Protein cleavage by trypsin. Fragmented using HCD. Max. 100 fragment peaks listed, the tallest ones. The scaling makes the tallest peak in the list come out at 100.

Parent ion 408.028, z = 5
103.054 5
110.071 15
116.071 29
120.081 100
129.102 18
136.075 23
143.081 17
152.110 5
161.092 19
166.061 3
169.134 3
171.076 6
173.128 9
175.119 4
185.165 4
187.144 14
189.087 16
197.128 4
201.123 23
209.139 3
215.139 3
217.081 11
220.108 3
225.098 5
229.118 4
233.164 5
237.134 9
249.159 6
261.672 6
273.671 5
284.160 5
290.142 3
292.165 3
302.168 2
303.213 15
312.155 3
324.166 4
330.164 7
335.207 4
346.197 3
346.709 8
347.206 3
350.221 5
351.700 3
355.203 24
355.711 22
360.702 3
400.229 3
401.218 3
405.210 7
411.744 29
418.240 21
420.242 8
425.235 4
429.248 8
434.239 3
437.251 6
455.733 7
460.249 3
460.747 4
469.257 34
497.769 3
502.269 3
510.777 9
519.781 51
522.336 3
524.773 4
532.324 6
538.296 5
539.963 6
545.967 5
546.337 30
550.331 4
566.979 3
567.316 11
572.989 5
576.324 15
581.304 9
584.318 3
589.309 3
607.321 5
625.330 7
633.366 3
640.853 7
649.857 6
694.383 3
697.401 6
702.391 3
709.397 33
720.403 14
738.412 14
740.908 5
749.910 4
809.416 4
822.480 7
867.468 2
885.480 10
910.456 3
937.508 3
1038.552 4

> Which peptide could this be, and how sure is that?
#1 STLVHSLFLTDLYKDRK	0.99

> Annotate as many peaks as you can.
imm. F 120.081
y8++ 519.781
y7++ 469.257
y5 709.397
y4 546.337
y6++ 411.744
y5++ 355.203
imm. Y 136.075
internal SL 201.123
y3 418.240
a2 161.092
y1-H2O 129.102
b2 189.087
imm. H 110.071
y9++ 576.324
y2 303.213
internal TL-CO 187.144
b7 738.412
b7-H2O 720.403
internal TD 217.081
y9-H2O++ 567.316
b8 885.480
y8-H2O++ 510.777
y5+++ 237.134
internal SL-CO 173.128
y6 822.480
internal LTD 330.164
y10-H2O++ 640.853
b6 625.330
y10++ 649.857
internal LVHS 437.251
b2-H2O 171.076
b6-H2O 607.321
y13+++ 545.967
b5 538.296
y12-H2O++ 740.908
b3-H2O 284.160
y2++ 152.110
internal HS 225.098
y4++ 273.671
internal VHS 324.166
internal TL-H2O 197.128
y7-NH3++ 460.747
y12++ 749.910
y8 1038.552
internal DL 229.118
internal TL 215.139
y7 937.508
internal YK 292.165
y7-H2O++ 460.249
internal LTD-H2O 312.155
b7-H2O++ 360.702
y3-H2O 400.229
y5-H2O++ 346.197
b8-H2O++ 434.239
b3 302.168

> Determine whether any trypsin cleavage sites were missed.
No cut occurred after K14 and R16, so the count is 2.

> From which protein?
Septin-5 (SEPTIN5, Q99719), residues 58 to 74.

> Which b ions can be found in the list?
b2, b3, b5, b6, b7 and b8.

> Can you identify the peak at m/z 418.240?
Assignment for m/z 418.240: y3, i.e. the last 3 residues (DRK), charge 1+.